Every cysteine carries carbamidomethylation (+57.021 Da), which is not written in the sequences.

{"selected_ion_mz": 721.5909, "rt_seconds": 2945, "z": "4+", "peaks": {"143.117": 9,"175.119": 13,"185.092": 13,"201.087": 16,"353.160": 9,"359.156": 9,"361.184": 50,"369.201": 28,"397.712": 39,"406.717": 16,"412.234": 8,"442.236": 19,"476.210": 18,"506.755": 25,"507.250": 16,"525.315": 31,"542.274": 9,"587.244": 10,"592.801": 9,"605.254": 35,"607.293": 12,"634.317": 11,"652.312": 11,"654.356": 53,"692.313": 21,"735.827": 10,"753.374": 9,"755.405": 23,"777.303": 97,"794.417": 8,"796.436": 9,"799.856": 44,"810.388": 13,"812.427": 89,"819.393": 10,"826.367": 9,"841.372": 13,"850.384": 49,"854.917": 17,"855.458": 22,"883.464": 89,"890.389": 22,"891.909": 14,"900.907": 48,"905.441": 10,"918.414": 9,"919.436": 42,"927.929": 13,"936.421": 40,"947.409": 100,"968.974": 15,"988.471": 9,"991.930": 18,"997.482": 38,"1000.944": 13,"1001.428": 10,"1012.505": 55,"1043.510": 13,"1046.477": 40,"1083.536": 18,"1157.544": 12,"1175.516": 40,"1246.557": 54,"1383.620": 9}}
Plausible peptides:
1. RPSALETGAEATTGASHAEVGLGDEDGER (prob. 0.99)
Monoisotopic mass: 2882.3278 Da | Bond coverage: 22 of 28 | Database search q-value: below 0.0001 | Protein: Regulator of chromosome condensation RCC1 (TGME49_213900, A0A125YSM6) | Residues: 839-867 | Taxon: Toxoplasma gondii | Precursor neutral mass: 2882.334 Da
Marked peaks:
| m/z | ion |
|---|---|
| 947.409 | y9 |
| 777.303 | y7 |
| 812.427 | b8 |
| 883.464 | b9 |
| 1012.505 | b10 |
| 1246.557 | y12 |
| 654.356 | b6 |
| 361.184 | y3 |
| 850.384 | y17++ |
| 900.907 | y18++ |
| 799.856 | y16++ |
| 919.436 | b19++ |
| 1175.516 | y11 |
| 936.421 | y19++ |
| 1046.477 | y10 |
| 397.712 | b8-H2O++ |
| 997.482 | b21++ |
| 605.254 | y5 |
| 525.315 | b5 |
| 369.201 | b7-H2O++ |
| 506.755 | b10++ |
| 755.405 | b7 |
| 890.389 | y8 |
| 692.313 | y13++ |
| 442.236 | b9++ |
| 1083.536 | b11 |
| 991.930 | y20-H2O++ |
| 476.210 | y4 |
| 854.917 | b18++ |
| 406.717 | b8++ |
| 201.087 | internal-AE |
| 968.974 | b20++ |
| 891.909 | y18-H2O++ |
| 1000.944 | y20++ |
| 810.388 | b17-H2O++ |
| 175.119 | y1 |
| 185.092 | internal-PS |
| 841.372 | y17-H2O++ |
| 634.317 | b13-H2O++ |
| 587.244 | y5-H2O |
| 735.827 | y14++ |
| 819.393 | b17++ |
| 1383.620 | y13 |
| 988.471 | b21-H2O++ |
| 592.801 | b12++ |
| 542.274 | b11++ |
| 359.156 | internal-ETGA |
| 794.417 | b8-H2O |
| 412.234 | b4 |

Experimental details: The sample derives from Toxoplasma gondii ME49. Recorded for this sample: strain: ME49; extract: in-gel tryptic digest. Cleaved with trypsin. Mass spectrometer: Orbitrap Eclipse.